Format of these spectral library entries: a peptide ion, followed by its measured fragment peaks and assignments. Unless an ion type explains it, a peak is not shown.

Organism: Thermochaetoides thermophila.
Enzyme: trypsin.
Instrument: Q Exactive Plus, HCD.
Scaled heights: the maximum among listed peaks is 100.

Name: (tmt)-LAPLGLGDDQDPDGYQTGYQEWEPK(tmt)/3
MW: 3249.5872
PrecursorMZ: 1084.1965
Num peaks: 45
101.070 3 Imm-Q
136.075 12 Imm-Y
159.091 3 Imm-W
213.086 6 DP internal
230.113 3 QT internal
230.170 20 intact tag
244.092 3 DQ internal
258.107 5 QE internal
270.107 11 PDG internal
292.128 3 YQ internal
315.258 3 a1
316.127 3 EW internal
343.252 8 b1
359.118 3 DDQ internal
376.274 14 y1
414.290 19 b2
433.170 3 PDGY internal
450.197 5 GYQT internal
473.327 100 y2
511.340 2 b3
561.227 7 PDGYQ internal
584.359 10 y3-H2O
602.369 16 y3
624.426 10 b4
681.447 10 b5
766.540 3 a6
788.449 16 y4
794.533 16 b6
851.554 4 b7
899.476 3 y5-H2O
917.495 11 y5
966.581 6 b8
1028.528 3 y6-NH3
1045.549 11 y6
1076.498 2 y16-H2O^2
1081.612 7 b9
1209.665 8 b10
1210.668 8 b10+i
1265.639 8 y8
1266.640 10 y8+i
1306.675 3 b11-H2O
1307.681 3 b11-H2O+i
1324.691 35 b11
1366.679 6 y9
1536.769 2 b13
Probability: 99%

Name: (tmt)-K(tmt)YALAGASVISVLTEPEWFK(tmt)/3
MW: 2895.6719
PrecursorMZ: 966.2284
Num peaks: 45
120.080 4 Imm-F
159.091 3 Imm-W
187.107 3 SV internal
199.106 3 EP-CO internal
227.102 5 EP internal
230.169 10 intact tag
376.274 25 y1
411.266 4 b3^2
467.810 5 b4^2
468.260 4 y5^2
503.327 10 b5^2
523.343 19 y2
531.838 8 b6^2
567.356 20 b7^2
601.866 20 b8-H2O^2
610.872 69 b8^2
651.401 46 b9-H2O^2
660.407 43 b9^2
709.421 24 y3
716.948 43 b10^2
751.459 79 b11-H2O^2
760.465 47 b11^2
800.993 41 b12-H2O^2
809.999 6 b12^2
821.527 3 b3
838.464 9 y4
866.541 7 b13^2
908.059 10 b14-H2O^2
917.065 3 b14^2
934.611 5 b4
935.517 100 y5
1005.645 5 b5
1046.545 7 y6-H2O
1062.671 3 b6
1064.559 18 y6
1133.710 6 b7
1165.605 33 y7
1220.734 9 b8
1278.691 21 y8
1301.793 3 b9-H2O
1319.807 8 b9
1377.750 5 y9
1464.785 11 y10
1519.920 3 b11
1577.871 3 y11
Probability: 99%